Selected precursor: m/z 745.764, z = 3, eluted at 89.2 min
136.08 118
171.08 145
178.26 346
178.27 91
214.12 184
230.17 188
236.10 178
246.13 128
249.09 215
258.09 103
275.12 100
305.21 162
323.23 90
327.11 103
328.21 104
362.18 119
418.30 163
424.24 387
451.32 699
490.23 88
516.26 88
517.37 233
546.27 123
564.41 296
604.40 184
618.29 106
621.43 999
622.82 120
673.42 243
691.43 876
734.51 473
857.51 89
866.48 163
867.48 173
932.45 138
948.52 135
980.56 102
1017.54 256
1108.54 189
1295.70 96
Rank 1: TM[Oxidation]IQQGGSIVNVGSIIGLK[TMTpro] (confidence 0.99)
Modified residues: oxidation on M2 and a TMTpro tag on K19; Elemental formula: C91[13C]7H172N24[15N]2O30S; Calculated mass: 2234.2629 Da; Bonds covered: 9 of 18; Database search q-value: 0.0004; Protein: 3-oxoacyl-[acyl-carrier-protein] reductase (Cbr4, Q91VT4); Taxon: Mus musculus; Precursor neutral mass: 2234.270 Da; Order not shown by the fragments: T1-M2, G6-I9, V10-I15
Ion assignments: 451.32 -> y(1) | 564.41 -> y(2) | 621.43 -> y(3) | 734.51 -> y(4) | 249.09 -> b(2) | 362.18 -> b(3) | 490.23 -> b(4) | 618.29 -> b(5) | 932.45 -> b(9) | 604.40 -> y(3)-NH3 | 305.21 -> cleaved tag

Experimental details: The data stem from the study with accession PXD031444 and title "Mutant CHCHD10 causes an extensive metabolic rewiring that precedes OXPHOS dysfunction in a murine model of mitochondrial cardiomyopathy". The sample under study is from Mus musculus. The peptides come from proteins digested with trypsin. Measured on Orbitrap Fusion Lumos (HCD).